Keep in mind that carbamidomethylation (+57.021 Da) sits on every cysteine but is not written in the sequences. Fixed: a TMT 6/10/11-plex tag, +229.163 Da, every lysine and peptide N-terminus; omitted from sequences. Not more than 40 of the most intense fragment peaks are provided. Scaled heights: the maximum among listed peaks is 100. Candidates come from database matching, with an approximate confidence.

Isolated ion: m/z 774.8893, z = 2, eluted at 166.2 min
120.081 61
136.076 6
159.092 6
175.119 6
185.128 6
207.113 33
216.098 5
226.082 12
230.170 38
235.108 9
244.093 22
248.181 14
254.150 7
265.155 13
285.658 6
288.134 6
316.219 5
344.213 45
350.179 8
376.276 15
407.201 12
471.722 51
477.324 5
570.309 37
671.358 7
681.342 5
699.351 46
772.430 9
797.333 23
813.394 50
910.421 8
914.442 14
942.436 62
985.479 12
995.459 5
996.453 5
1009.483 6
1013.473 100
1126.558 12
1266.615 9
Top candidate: NPEENEAIASFV
Conf.: high
PTMs: only the fixed ones; Elemental formula: C65[13C]4H106N15[15N]O24; Backbone bonds with an ion: 8 of 11; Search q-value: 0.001; Measured neutral mass: 1547.764 Da
Labelled peaks: 265.155 (y2+), 344.213 (b1+), 570.309 (b3+), 699.351 (b4+), 813.394 (b5+), 942.436 (b6+), 1013.473 (b7+), 1126.558 (b8+), 681.342 (b4-H2O+), 995.459 (b7-H2O+), 996.453 (b7-NH3+), 1266.615 (b10-H2O+), 316.219 (a1+), 671.358 (a4+), 914.442 (a6+), 985.479 (a7+), 185.128 (internal-AI), 207.113 (internal-SF-CO), 216.098 (internal-EN-CO), 226.082 (internal-EN-H2O), 235.108 (internal-SF), 244.093 (internal-EN), 120.081 (immonium F), 230.170 (cleaved tag)

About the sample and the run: Material from Homo sapiens was analysed. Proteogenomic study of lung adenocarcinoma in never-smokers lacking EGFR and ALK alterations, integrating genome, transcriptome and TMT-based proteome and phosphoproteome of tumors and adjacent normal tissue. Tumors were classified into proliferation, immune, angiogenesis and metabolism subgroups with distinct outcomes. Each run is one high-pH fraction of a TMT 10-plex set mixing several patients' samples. Experimental condition: material: lung tissue; clinical group: never-smoker lung adenocarcinoma without EGFR or ALK alteration; extract: tryptic peptides, high-pH reversed-phase fraction, global proteome; fraction: 12. Digested with trypsin. For these measurements the instrument was Q Exactive and fragmentation was done by HCD.